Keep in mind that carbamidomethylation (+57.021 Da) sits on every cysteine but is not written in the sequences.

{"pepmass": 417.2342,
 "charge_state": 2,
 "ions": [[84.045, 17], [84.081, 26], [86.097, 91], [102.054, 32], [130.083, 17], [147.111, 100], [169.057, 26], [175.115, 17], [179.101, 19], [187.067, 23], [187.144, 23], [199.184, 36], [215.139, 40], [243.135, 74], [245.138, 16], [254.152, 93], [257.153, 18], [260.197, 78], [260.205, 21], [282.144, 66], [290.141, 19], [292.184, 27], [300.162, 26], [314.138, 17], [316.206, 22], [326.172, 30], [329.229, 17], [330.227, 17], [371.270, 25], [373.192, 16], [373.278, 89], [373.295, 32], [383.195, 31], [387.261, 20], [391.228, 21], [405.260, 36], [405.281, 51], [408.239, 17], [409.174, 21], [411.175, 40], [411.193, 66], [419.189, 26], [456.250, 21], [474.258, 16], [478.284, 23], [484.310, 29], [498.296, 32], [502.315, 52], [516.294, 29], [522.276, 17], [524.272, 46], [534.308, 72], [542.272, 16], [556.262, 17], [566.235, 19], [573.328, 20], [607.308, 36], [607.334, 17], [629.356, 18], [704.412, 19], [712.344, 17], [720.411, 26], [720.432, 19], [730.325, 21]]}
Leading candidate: EIGHHLK
ID confidence: 70%
Lower-ranked matches: other, 30%
Observed mass: 832.454 Da
Peaks accounted for: y1 (147.111); y2 (260.197); y4 (534.308); y6 (704.412); b2 (243.135); y1-NH3 (130.083); b3-H2O (282.144); b5-H2O (556.262); a1 (102.054); a2 (215.139); immonium E-H2O (84.045); immonium K-NH3 (84.081); immonium L/I (86.097)

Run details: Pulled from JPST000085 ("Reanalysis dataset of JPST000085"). This sample is of Homo sapiens origin. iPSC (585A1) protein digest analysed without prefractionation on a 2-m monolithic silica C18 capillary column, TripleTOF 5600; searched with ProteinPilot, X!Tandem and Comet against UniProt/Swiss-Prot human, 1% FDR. The digest was prepared with trypsin. MS used: TripleTOF 5600.